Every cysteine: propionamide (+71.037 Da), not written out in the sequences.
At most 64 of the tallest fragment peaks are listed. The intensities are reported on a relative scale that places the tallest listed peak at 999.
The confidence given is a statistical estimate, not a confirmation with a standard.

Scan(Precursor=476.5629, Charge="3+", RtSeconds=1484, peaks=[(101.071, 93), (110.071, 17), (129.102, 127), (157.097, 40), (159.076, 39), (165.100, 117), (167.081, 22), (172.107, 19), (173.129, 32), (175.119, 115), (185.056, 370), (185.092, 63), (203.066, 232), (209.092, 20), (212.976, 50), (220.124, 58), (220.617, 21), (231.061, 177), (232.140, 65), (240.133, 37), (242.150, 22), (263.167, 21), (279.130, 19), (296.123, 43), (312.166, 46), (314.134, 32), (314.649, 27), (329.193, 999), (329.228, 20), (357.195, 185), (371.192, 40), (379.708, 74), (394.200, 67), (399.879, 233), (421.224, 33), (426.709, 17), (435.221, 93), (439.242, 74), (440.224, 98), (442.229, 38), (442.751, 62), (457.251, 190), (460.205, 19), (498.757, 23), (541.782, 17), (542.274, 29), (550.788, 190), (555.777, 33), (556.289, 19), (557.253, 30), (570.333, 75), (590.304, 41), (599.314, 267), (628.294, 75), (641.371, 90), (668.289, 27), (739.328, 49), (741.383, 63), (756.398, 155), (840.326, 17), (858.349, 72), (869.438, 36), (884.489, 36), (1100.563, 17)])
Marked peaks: 175.119 = y1 | 232.140 = y2 | 329.193 = y3 | 165.100 = y3++ | 457.251 = y4 | 570.333 = y5 | 641.371 = y6 | 756.398 = y7 | 884.489 = y8 | 442.751 = y8++ | 1100.563 = y10 | 550.788 = y10++ | 599.314 = y11++ | 399.879 = y11+++ | 231.061 = b2 | 858.349 = b8 | 312.166 = y3-NH3 | 439.242 = y4-H2O | 440.224 = y4-NH3 | 220.617 = y4-NH3++ | 498.757 = y9-NH3++ | 541.782 = y10-H2O++ | 542.274 = y10-NH3++ | 590.304 = y11-H2O++ | 203.066 = a2 | 157.097 = int(PS-CO) | 167.081 = int(PS-H2O) | 185.092 = int(PS) | 242.150 = int(LQ) | 296.123 = int(PSE-H2O) | 314.134 = int(PSE) | 442.229 = int(PSEK) | 460.205 = int(SEKD) | 557.253 = int(PSEKD) | 628.294 = int(PSEKDA) | 101.071 = imm. Q
Candidate: DDPSEKDALQPGR
Chance of being right: 0.99
Other candidates: none close
Modified residues: none
Chemical formula: C58H94N18O24
Explained intensity: 71%
Cleavages seen: 10 of 12
Neutral mass: 1426.667 Da
Order not fixed by the main ion series: S4-E5

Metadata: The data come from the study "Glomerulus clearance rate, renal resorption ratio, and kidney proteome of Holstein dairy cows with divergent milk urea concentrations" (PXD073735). The material is from Bos taurus. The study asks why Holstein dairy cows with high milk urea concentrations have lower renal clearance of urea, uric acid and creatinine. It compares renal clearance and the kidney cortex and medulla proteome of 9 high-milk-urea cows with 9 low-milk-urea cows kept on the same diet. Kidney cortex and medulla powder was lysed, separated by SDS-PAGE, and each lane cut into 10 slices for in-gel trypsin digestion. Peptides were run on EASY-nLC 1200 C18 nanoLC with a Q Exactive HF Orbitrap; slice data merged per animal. Experimental condition: strain: German Holstein; material: kidney cortex and medulla; medium: total mixed ration, 15% crude protein. The protein sample was treated with trypsin for digestion. Instrument for these spectra: Q Exactive HF.